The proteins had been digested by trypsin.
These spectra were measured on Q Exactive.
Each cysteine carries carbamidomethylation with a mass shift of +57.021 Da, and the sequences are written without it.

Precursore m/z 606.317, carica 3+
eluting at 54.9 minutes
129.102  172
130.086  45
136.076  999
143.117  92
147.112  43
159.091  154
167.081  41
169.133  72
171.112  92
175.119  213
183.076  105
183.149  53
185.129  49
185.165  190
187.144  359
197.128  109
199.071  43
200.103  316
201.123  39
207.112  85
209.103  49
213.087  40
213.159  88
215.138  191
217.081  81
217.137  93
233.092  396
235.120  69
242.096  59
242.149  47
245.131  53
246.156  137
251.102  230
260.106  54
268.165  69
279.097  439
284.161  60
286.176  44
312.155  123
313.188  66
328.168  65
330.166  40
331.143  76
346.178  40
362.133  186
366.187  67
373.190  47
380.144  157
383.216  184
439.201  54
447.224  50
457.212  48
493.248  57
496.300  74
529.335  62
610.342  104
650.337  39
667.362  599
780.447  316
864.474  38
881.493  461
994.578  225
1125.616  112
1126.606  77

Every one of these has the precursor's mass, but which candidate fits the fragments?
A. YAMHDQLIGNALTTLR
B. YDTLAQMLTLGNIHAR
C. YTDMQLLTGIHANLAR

It's B: YDTLAQMLTLGNIHAR. Looking at matched b and y ions, we get 1 for A, 12 for B and 3 for C.

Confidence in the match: 0.99
Interpreted peaks: 175.119 (y1); 246.156 (y2); 383.216 (y3); 496.300 (y4); 610.342 (y5); 667.362 (y6); 780.447 (y7); 881.493 (y8); 994.578 (y9); 1125.616 (y10); 279.097 (b2); 380.144 (b3); 366.187 (y3-NH3); 650.337 (y6-NH3); 864.474 (y8-NH3); 362.133 (b3-H2O); 251.102 (a2); 143.117 (int. LG-CO); 171.112 (int. LG); 185.129 (int. LA); 187.144 (int. TL-CO); 197.128 (int. TL-H2O); 199.071 (int. DT-H2O); 200.103 (int. AQ); 209.103 (int. HA); 215.138 (int. TL); 217.081 (int. DT); 217.137 (int. ML-CO); 245.131 (int. ML); 260.106 (int. QM); 268.165 (int. TLA-H2O); 286.176 (int. TLA); 312.155 (int. DTL-H2O); 313.188 (int. LAQ); 328.168 (int. MLT-H2O); 330.166 (int. DTL); 331.143 (int. AQM); 346.178 (int. MLT); 373.190 (int. QML); 136.076 (immonium Y)